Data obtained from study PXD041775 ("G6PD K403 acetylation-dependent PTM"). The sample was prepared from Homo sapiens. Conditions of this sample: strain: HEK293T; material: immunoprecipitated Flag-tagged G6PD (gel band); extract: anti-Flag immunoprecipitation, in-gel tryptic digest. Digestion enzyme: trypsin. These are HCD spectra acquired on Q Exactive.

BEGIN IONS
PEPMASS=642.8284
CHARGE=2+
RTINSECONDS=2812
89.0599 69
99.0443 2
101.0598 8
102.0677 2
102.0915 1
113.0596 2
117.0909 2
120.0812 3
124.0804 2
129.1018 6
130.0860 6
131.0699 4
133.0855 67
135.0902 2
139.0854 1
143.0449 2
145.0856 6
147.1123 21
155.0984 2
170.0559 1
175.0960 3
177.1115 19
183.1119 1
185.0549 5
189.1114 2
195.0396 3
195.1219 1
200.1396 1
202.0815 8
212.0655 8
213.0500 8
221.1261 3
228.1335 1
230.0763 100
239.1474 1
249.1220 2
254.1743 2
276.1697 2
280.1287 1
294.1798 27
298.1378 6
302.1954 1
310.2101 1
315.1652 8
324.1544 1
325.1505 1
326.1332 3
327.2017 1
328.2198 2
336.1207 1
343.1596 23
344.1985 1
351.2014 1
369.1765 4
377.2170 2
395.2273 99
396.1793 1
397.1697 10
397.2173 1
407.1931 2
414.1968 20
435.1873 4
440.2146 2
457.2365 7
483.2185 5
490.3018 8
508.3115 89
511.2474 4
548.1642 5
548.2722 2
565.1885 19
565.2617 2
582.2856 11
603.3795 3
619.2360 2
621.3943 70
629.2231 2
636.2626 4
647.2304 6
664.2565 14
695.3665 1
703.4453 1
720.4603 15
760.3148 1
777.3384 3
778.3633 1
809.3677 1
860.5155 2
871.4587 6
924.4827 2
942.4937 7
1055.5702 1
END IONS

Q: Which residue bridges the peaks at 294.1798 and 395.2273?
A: Difference 101.0475, in line with threonine (T) (residue mass 101.0477).

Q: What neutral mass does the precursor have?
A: It is 1283.642 Da, since (m/z − 1.00728) × 2 gives that value.

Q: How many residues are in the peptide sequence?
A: It contains 11 residues.

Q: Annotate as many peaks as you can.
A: {"y(1)": 147.1123, "y(2)": 294.1798, "y(3)": 395.2273, "y(4)": 508.3115, "y(5)": 621.3943, "y(6)": 720.4603, "y(7)": 871.4587, "y(8)": 942.4937, "y(9)": 1055.5702, "b(2)": 230.0763, "b(3)": 343.1596, "b(4)": 414.1968, "b(5)": 565.1885, "b(6)": 664.2565, "b(7)": 777.3384, "y(1)-H2O": 129.1018, "y(1)-NH3": 130.0860, "y(2)-H2O": 276.1697, "y(3)-H2O": 377.2170, "y(4)-H2O": 490.3018, "y(5)-H2O": 603.3795, "y(5)-H2O++": 302.1954, "y(8)-H2O": 924.4827, "b(2)-H2O": 212.0655, "b(2)-NH3": 213.0500, "b(3)-H2O": 325.1505, "b(3)-NH3": 326.1332, "b(4)-NH3": 397.1697, "b(5)-NH3": 548.1642, "b(6)-NH3": 647.2304, "b(7)-NH3": 760.3148, "a(2)": 202.0815, "a(3)": 315.1652, "a(6)": 636.2626, "internal-NI-CO": 200.1396, "internal-TF-CO": 221.1261, "internal-NI": 228.1335, "internal-TF": 249.1220, "internal-ILT-H2O": 310.2101, "internal-ILT": 328.2198, "internal-IAC(triox)": 336.1207, "internal-IAC(triox)V": 435.1873, "Imm-F": 120.0812}

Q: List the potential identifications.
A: DNIAC(triox)VILTFK
Estimated confidence: 0.90

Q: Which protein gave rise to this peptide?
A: Glucose-6-phosphate 1-dehydrogenase (G6PD, P11413), residues 228 to 238.

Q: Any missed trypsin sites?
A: Count: 0.

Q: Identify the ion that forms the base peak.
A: m/z 230.0763 is assigned as b(2), that is, the first 2 residues (DN), charge 1+.